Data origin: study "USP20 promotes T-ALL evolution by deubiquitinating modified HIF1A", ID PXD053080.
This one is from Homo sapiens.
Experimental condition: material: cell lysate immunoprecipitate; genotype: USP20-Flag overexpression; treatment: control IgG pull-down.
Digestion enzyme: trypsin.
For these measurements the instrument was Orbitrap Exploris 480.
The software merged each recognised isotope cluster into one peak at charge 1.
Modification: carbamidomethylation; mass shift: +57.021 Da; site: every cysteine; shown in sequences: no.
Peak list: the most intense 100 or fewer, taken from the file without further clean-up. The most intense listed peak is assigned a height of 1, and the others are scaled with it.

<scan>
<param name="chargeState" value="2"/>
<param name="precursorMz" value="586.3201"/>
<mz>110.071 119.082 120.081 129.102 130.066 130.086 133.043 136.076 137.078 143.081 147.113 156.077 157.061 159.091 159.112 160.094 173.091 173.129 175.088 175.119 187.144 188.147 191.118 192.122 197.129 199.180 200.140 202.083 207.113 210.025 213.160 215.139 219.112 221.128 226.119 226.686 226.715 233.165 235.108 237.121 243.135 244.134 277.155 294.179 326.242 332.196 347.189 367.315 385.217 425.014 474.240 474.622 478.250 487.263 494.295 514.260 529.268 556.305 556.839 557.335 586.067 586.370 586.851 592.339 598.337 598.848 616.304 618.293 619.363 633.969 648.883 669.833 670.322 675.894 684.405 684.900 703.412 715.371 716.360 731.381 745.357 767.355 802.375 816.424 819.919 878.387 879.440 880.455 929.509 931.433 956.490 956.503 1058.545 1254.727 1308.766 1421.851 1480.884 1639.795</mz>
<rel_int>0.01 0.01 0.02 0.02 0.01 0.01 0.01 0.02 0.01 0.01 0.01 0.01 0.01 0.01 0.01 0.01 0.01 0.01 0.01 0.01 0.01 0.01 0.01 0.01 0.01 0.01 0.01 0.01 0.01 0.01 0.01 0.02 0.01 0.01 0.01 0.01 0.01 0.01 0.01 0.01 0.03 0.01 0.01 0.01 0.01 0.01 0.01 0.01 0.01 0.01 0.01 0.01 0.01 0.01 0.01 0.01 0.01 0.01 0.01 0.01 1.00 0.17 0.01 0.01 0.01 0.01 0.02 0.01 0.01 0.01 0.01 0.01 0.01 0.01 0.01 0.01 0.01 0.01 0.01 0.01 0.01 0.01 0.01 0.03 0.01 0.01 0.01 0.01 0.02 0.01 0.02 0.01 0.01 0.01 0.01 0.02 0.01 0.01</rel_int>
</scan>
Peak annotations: y1 at 175.119, y4 at 487.263, y5 at 616.304, y6 at 715.371, y7 at 816.424, y8 at 929.509, y9 at 1058.545, b2 at 243.135, a2 at 215.139
Best hit: IEITVEPSQR [99%]
PTMs: none; Formula: C50H86N14O18; Error: +1.0 ppm; Matched intensity: 8%; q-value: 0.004; Source protein: TGF-beta-activated kinase 1 and MAP3K7-binding protein 3 (TAB3, Q8N5C8); Residues: 366-375; Taxon: Homo sapiens; Observed mass: 1170.626 Da; Order not fixed by the main ion series: P7-Q9